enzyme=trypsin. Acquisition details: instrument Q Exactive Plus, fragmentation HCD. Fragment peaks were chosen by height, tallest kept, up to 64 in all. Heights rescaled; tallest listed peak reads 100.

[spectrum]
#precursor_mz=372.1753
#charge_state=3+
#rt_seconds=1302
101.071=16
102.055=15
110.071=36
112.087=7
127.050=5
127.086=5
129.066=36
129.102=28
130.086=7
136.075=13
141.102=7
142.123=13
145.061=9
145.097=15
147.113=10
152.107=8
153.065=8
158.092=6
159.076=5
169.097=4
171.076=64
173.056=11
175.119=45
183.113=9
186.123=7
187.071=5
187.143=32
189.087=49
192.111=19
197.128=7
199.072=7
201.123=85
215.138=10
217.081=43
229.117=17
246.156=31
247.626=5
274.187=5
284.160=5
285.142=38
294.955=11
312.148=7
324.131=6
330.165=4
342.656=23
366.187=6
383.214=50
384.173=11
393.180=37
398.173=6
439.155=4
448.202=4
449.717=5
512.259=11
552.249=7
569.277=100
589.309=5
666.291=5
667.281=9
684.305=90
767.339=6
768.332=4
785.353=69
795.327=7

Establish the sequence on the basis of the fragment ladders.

The precursor at m/z 372.1753 with charge 3+ has a neutral mass of 1113.504 Da.

Start at 19.018 (water plus a proton) and follow the y series from the C-terminus:
y1 175.119: +156.101 = R
y2 246.156: +71.037 = A
y3 383.214: +137.058 = H
y4 512.259: +129.045 = E
y5 569.277: +57.018 = G
y6 684.305: +115.028 = perhaps D
y7 785.353: +101.048 = T
What remains between the final y ion and the whole peptide (MH+)? 329.16 = a gap of unknown composition

Reading the b ions from the N-terminus, with a proton (1.007) as the start:
b2 217.081: +216.074 = maybe D + T, or E + S; order not shown
b3 330.165: +113.084 = L/I

That gives <gap 216.074>LT<gap 115.028>GEHAR; these steps do not settle the rest. Mass does not tell L from I, so L stands for either.

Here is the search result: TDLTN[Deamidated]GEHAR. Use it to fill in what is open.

216.074 Da is TD, whose residues add up to 216.075.
115.028 Da is N[Deamidated], whose residues add up to 115.027.
Whole peptide: calculated 1113.505 Da, measured 1113.504.

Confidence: confident, 99%
Interpreted peaks: 102.06: Imm-E | 110.07: Imm-H | 112.09: Imm-R-NH3 | 145.06: internal N[Deamidated]G-CO | 158.09: y1-NH3 | 159.08: internal GE-CO | 173.06: internal N[Deamidated]G | 175.12: y1 | 187.07: internal GE | 187.14: internal LT-CO | 189.09: a2 | 192.11: y3^2 | 197.13: internal LT-H2O | 199.07: b2-H2O | 201.12: internal DL-CO | 215.14: internal LT | 217.08: b2 | 229.12: internal DL | 246.16: y2 | 247.63: y4-H2O^2 | 285.14: y5^2 | 324.13: internal GEH | 330.17: b3 | 342.66: y6^2 | 366.19: y3-NH3 | 383.21: y3 | 384.17: y7-H2O^2 | 393.18: y7^2 | 439.16: internal N[Deamidated]GEH | 449.72: y8^2 | 512.26: y4 | 552.25: y5-NH3 | 569.28: y5 | 666.29: y6-H2O | 667.28: y6-NH3 | 684.31: y6 | 767.34: y7-H2O | 768.33: y7-NH3 | 785.35: y7